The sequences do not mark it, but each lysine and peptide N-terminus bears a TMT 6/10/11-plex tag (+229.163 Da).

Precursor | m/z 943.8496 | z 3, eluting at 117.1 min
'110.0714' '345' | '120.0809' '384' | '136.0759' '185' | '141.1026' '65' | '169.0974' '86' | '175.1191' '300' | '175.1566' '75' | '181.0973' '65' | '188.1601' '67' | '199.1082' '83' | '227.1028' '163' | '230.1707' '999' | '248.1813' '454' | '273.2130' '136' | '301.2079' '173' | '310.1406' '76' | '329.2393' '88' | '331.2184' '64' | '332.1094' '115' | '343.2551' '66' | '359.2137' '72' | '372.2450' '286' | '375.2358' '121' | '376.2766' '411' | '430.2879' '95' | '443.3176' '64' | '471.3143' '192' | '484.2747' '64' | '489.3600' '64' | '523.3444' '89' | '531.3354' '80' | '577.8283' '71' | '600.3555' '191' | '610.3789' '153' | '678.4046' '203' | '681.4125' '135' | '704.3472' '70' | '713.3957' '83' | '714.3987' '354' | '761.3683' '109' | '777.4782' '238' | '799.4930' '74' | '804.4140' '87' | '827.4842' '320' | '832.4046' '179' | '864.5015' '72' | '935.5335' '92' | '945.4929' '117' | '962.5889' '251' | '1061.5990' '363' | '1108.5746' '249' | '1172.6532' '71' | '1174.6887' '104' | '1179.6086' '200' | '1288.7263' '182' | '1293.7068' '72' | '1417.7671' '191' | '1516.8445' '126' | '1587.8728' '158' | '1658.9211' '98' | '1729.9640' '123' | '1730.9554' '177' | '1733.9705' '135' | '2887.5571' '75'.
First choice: VTTFVSEDALPETTFPALASFK
Estimated confidence: firm
Modified residues: only the fixed ones; Elemental formula: C126[13C]8H207N25[15N]2O39; Cleavages seen: 13 of 21; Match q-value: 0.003; Species: Homo sapiens; Measured neutral mass: 2828.527 Da; Residues the ladder does not order: E7-D8, L10-F15, P16-L18
Annotation:
230.17,tag ion
376.28,y1
120.08,immonium F
962.59,y7
1108.57,b8
777.48,b5
678.40,b4
1179.61,b9
610.38,y3
681.41,y4
332.11,internal SED
430.29,b2
523.34,y2
329.24,b1
531.34,b3
864.50,b6
Further peaks fit a co-eluting peptide: AAVENLPTFLVELSR/2 at m/z 944.54, with y1 175.12, b2 372.25, y3 375.24, b3 471.31, b4 600.36, b5 714.40, b6 827.48, y9 1061.60, b9 1172.65, y10 1174.69, y11 1288.73, y12 1417.77, y13 1516.84, y14 1587.87

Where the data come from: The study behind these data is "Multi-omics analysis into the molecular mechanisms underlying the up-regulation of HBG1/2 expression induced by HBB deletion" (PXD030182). Organism of origin: Homo sapiens. The sample: strain: HUDEP2; material: cells; mixed conditions: wild type and HBB knockout. The sample was digested using trypsin. Setup: LTQ Orbitrap, HCD.